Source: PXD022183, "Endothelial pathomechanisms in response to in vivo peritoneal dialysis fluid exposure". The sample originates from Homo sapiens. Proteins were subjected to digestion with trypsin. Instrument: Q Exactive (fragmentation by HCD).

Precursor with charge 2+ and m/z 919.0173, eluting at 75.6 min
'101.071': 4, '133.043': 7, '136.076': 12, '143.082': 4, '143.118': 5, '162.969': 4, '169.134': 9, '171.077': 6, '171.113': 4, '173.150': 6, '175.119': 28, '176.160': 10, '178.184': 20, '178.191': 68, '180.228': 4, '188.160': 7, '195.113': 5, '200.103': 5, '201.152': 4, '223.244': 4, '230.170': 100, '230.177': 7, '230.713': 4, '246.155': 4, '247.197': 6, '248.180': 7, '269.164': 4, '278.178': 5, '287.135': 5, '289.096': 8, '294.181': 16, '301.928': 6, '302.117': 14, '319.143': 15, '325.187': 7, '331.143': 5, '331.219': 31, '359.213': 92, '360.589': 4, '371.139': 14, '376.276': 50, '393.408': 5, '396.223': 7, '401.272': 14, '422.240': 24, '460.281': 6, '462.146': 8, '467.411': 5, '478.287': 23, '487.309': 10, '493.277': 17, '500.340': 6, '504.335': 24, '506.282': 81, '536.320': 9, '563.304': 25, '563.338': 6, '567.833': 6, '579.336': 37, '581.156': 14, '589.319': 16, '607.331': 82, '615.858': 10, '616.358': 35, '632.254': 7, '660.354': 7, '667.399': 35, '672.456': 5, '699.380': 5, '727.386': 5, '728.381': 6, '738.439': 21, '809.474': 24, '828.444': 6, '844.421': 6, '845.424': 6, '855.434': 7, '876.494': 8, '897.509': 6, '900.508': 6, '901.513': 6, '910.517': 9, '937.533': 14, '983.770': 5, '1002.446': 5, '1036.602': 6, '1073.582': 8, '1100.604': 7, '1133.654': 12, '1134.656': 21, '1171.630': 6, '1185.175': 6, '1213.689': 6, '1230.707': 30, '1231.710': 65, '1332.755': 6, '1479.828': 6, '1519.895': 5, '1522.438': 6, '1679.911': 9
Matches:
1. [TMT6plex]-EFTPPVQAAYQK[TMT6plex], 99%
Modifications: a TMT 6/10/11-plex tag on the N-terminus and a TMT 6/10/11-plex tag on K12; Theoretical neutral mass: 1836.0187 Da; Error: +0.7 ppm; Explained intensity: 55%; Backbone bonds with an ion: 11 of 11; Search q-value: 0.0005; Protein's organism: Homo sapiens; Measured neutral mass: 1836.020 Da; Residues whose order the peaks leave open: none
Peaks accounted for: {"tag ion": 230.170, "b(1)": 359.213, "b(3)": 607.331, "b(2)": 506.282, "y(1)": 376.276, "a(3)": 579.336, "y(3)": 667.399, "a(1)": 331.219, "y(9)": 1230.707, "int(PPVQ)": 422.240, "y(5)": 809.474, "y(2)": 504.335, "a(2)": 478.287, "y(4)": 738.439, "int(PPVQA)": 493.277, "int(PPV)": 294.181, "b(3)-H2O": 589.319, "y(6)": 937.533, "y(8)": 1133.654, "imm(Y)": 136.076, "y(2)-NH3": 487.309, "y(9)(2+)": 615.858, "int(PVQA)": 396.223, "int(PVQ)": 325.187, "y(9)-NH3": 1213.689, "b(6) iso1": 901.513, "y(7)": 1036.602, "b(6)": 900.508, "int(QA)": 200.103, "int(PP)": 195.113, "imm(Q)": 101.071, "int(AA)": 143.082}